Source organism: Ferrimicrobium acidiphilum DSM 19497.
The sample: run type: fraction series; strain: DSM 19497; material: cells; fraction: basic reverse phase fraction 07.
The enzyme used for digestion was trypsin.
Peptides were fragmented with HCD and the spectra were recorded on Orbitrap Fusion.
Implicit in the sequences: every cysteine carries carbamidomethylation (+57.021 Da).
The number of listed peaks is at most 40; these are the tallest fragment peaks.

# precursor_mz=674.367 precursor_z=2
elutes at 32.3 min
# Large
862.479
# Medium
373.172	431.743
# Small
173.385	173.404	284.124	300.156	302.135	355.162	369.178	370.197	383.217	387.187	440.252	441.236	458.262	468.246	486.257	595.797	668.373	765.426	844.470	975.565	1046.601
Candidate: DSVALPPGPELPR (90%)
Mods: none; Elemental formula: C60H98N16O19; Theoretical neutral mass: 1346.7194 Da; Explained intensity: 93%; From protein: Ycf48-like protein (hcf1361, A0A0D8FWB3); Protein's organism: Ferrimicrobium acidiphilum; Stretches of unproven order: D1-V3, G8-R13
Ion assignments:
284.124  b3-18
302.135  b3
355.162  b4-18
373.172  b4
383.217  y7^2
431.743  y8^2
458.262  a5
468.246  b5-18
486.257  b5
668.373  y6
765.426  y7
844.470  y8-18
862.479  y8
975.565  y9
1046.601  y10